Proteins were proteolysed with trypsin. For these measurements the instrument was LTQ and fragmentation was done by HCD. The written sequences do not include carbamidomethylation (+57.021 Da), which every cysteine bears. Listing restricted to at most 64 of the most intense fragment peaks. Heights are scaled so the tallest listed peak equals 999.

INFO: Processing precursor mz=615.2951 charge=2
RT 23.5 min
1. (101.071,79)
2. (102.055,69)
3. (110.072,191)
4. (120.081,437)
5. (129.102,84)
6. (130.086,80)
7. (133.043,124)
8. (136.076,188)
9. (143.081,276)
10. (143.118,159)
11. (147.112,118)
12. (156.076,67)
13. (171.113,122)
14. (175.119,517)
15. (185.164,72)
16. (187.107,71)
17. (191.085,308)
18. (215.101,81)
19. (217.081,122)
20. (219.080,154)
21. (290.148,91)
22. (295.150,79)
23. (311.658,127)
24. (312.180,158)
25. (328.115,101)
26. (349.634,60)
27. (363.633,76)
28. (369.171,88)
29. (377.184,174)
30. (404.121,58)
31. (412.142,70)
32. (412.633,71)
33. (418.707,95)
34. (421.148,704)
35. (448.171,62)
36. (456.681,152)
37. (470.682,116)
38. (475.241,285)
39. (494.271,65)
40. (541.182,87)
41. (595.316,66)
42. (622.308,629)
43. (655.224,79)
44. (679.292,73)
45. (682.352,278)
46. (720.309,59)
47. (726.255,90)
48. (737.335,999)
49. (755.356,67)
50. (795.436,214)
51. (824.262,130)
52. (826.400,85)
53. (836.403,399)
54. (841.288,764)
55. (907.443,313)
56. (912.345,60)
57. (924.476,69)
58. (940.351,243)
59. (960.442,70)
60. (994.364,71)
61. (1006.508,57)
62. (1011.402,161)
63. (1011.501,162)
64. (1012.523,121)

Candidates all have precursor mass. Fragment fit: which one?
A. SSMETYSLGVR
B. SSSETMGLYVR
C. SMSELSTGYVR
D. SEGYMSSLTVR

C, that is, SMSELSTGYVR.

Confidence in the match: 99%
Fragment annotation: imm E 102.055; imm Y 136.076; y1 175.119; a2 191.085; b2 219.080; y4 494.271; y5 595.316; y6 682.352; y7 795.436; y8-17 907.443; y8 924.476; y9 1011.501
Probably mixed in: CENHNADVAVDFYHR, charge 3, m/z 616.27; its peaks: y2 312.180; b3 404.121; y3 475.241; b4 541.182; y4 622.308; b5 655.224; y5 737.335; y6 836.403; b7 841.288; b8 940.351; y8 1006.508